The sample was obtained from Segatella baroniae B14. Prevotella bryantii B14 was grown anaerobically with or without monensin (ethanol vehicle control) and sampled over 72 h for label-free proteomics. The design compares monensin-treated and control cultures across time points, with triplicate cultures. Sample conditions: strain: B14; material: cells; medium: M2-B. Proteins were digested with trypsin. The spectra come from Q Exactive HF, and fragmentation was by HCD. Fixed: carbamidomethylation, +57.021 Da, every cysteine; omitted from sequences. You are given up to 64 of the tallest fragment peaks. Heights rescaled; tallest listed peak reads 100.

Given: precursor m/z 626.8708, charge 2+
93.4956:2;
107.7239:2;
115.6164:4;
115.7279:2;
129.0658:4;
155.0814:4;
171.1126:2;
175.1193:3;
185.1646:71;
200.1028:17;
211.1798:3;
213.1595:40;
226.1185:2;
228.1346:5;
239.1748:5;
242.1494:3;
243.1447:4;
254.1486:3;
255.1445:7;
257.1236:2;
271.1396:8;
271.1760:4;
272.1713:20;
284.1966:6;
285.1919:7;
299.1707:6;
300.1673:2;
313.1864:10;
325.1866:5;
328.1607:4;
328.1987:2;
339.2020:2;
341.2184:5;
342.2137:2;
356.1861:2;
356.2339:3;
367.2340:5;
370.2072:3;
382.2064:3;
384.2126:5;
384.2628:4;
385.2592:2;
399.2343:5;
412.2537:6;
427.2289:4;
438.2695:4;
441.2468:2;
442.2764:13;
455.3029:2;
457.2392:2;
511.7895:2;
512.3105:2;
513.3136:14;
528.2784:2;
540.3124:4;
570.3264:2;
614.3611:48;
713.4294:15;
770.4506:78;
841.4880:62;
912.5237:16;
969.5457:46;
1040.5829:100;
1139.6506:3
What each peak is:
175.1193 y1
272.1713 y2
385.2592 y3
442.2764 y4
513.3136 y5
614.3611 y6
713.4294 y7
770.4506 y8
841.4880 y9
912.5237 y10
969.5457 y11
1040.5829 y12
1139.6506 y13
570.3264 y13²⁺
213.1595 b2
284.1966 b3
341.2184 b4
412.2537 b5
540.3124 b7
255.1445 y2-NH3
511.7895 y12-H2O²⁺
185.1646 a2
384.2628 a5
129.0658 int(AG)
171.1126 int(VA)
200.1028 int(AGA)
228.1346 int(VAG)
242.1494 int(AGI)
257.1236 int(GAAG)
271.1396 int(AGAA)
299.1707 int(VAGA)
339.2020 int(AGIP)
Plausible peptides:
* LVAGAAGVTAGIPR (almost certain, 99%)
Intensity explained: 85%
Protein match: Exo-1,4-beta glucosidase (PBR_0352, D8DY03)
Order taken from the database: none